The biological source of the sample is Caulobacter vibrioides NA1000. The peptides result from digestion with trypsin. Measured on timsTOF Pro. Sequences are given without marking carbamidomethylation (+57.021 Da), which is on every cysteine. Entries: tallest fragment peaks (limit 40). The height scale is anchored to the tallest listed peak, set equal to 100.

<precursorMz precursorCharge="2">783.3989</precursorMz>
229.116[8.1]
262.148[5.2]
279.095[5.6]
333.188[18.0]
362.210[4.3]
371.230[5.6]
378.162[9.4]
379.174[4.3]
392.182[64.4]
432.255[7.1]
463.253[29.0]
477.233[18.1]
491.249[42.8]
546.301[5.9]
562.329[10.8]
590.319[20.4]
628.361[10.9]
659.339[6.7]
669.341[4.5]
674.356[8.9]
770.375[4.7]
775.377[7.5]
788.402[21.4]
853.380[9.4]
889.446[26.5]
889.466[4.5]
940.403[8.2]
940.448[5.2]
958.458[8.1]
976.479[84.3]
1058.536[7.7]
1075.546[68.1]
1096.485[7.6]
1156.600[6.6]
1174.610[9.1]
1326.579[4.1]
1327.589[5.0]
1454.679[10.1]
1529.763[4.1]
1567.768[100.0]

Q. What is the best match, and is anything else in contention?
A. IDYVVSTNQNVASR (firm, 99%)

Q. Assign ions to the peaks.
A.
b2	229.116
y2	262.148
int. DY	279.095
y3	333.188
int. DYV	378.162
b3	392.182
y4	432.255
a4	463.253
int. DYVV	477.233
b4	491.249
y5	546.301
b5	590.319
b6-H2O	659.339
y12^2	669.341
y6	674.356
y7-H2O	770.375
y7	788.402
y8	889.446
y9-H2O	958.458
y9	976.479
y10-NH3	1058.536
y10	1075.546
y11-H2O	1156.600
y11	1174.610

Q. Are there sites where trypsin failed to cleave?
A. Missed sites: 0.

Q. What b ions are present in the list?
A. b2, b3, b4 and b5.

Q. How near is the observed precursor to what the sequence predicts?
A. Taking 783.3995 as the calculated m/z, the error equals -0.8 ppm.

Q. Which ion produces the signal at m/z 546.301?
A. What appears at m/z 546.301 is y5, namely the last 5 residues (NVASR), charge 1+.